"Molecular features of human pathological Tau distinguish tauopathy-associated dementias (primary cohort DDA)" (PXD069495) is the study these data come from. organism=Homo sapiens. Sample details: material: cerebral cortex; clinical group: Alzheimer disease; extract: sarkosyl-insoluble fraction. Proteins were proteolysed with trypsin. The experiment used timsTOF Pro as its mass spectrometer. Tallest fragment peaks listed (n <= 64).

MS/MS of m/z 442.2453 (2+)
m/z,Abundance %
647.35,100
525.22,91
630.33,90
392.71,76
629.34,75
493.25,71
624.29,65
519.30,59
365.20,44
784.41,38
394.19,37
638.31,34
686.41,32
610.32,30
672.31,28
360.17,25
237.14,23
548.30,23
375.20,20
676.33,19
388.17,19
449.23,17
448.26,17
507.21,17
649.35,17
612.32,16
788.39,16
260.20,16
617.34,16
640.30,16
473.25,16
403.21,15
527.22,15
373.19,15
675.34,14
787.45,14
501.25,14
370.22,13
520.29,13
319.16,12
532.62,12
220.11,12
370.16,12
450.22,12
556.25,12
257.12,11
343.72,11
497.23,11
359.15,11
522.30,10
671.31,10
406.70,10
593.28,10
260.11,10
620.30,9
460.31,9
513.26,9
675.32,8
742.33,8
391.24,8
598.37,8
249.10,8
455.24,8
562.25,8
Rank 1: VHQAGMLK (secure)
Mods: none | Molecular formula: C38H66N12O10S | Matched intensity: 45% | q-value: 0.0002 | Protein: Actin-related protein 2/3 complex subunit 2 (ARPC2, O15144) | Species: Homo sapiens | Neutral mass: 882.476 Da | Specificity: one end was not made by the enzyme | Order not shown by the fragments: L7-K8
Annotated peaks:
260.20 y2
391.24 y3
448.26 y4
519.30 y5
647.35 y6
784.41 y7
392.71 y7(2+)
237.14 b2
365.20 b3
493.25 b5
624.29 b6
630.33 y6-NH3
257.12 internal QAG
260.11 internal AGM
388.17 internal QAGM
394.19 internal HQAG